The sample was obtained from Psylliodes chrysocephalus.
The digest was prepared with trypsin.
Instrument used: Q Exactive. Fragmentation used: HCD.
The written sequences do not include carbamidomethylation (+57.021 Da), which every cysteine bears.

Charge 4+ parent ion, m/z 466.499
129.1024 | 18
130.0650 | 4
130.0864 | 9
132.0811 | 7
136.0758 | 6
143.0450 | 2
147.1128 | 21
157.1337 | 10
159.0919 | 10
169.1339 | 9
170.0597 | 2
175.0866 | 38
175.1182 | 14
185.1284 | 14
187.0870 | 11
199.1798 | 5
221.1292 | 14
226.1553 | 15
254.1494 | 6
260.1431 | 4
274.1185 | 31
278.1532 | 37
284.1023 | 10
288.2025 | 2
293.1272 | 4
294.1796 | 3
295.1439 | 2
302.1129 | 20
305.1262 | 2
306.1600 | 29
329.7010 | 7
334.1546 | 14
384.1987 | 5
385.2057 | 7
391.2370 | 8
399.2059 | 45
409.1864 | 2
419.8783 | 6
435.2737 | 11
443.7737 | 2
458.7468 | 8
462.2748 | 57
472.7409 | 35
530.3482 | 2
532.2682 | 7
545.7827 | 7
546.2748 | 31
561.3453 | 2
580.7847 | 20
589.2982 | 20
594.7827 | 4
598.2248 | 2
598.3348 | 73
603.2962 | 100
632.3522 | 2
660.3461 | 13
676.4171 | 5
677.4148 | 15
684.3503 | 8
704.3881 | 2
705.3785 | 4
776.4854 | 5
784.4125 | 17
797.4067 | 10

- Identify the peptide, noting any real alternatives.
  {"DRFAGLHFFNPVAIMK": "near certain"}

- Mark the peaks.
  - y1+, 147.1128
- y2+, 278.1532
- y3+, 391.2370
- y4+, 462.2748
- y5+, 561.3453
- y6++, 329.7010
- b6+, 660.3461
- b7+, 797.4067
- b7++, 399.2059
- b8++, 472.7409
- b9++, 546.2748
- b10++, 603.2962
- y1-H2O+, 129.1024
- y1-NH3+, 130.0864
- y2-H2O+, 260.1431
- b10-NH3++, 594.7827
- b14-H2O++, 784.4125
- a6+, 632.3522
- internal AI-CO, 157.1337
- internal AI, 185.1284
- internal FF, 295.1439
- internal FFN, 409.1864

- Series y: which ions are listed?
  y1, y2, y3, y4, y5 and y6.

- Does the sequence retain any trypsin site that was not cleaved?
  No cut occurred after R2, so the count is 1.

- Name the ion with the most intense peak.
  At m/z 603.2962: b10++, corresponding to the first 10 residues (DRFAGLHFFN), charge 2+.

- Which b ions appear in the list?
  b6, b7, b8, b9 and b10.